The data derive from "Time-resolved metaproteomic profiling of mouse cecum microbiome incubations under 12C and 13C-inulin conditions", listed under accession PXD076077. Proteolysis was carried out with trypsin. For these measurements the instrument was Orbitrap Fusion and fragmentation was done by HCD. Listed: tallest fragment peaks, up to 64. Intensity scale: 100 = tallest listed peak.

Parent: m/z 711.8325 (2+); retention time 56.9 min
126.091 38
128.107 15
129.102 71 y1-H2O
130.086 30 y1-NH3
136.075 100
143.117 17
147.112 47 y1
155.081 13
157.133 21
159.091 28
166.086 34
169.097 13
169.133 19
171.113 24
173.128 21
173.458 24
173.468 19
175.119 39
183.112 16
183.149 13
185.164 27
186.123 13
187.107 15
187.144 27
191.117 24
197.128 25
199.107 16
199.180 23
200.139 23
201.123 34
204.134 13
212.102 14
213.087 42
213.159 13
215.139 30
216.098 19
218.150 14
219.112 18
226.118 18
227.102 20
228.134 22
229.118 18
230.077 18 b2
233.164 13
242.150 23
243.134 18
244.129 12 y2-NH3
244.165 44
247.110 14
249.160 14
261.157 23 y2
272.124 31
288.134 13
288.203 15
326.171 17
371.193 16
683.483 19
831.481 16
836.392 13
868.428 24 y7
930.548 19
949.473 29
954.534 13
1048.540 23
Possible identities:
1. DNPDITMFDLNK (90%)
PTMs: none; Calculated monoisotopic mass: 1421.6497 Da; Intensity explained: 15%; Backbone bonds with an ion: 4 of 11; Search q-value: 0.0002; Observed mass: 1421.650 Da